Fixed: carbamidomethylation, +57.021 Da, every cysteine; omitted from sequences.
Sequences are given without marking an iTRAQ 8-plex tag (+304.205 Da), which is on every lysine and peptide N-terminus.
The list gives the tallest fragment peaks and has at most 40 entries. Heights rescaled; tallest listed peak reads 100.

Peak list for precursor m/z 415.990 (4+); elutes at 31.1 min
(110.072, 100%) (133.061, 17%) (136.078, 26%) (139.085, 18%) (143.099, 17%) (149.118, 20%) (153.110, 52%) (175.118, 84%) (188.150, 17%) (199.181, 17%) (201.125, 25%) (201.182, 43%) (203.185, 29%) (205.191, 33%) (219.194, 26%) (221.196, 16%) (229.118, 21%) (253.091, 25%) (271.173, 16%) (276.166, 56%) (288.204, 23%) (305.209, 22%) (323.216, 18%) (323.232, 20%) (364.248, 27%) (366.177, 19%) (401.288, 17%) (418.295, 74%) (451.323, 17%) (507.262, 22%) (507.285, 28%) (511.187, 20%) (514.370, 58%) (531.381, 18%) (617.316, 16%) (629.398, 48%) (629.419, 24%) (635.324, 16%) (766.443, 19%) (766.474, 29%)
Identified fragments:
y1 +R	175.118
y2 +I	288.204
y3 +L	401.288
y4 +I	514.370
y5 +D	629.398
y6 +H	766.443
b1 +L	418.295
y2-NH3	271.173
internal-HDI	366.177
imm. H	110.072
Call: LSDQFHDILIR
Probability correct: 0.99
Chemical formula: C68[13C]7H121N20[15N]O21
Monoisotopic mass: 1659.9251 Da
Share of listed intensity explained: 39%
Backbone bonds with an ion: 7 of 10
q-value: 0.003
Neutral mass: 1659.931 Da

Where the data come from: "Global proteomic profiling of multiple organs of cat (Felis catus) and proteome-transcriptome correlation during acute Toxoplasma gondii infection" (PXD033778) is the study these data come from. Taxonomy: Felis catus. The sample: time: 7 days post-infection. Protease: trypsin. Data were collected on TripleTOF 5600.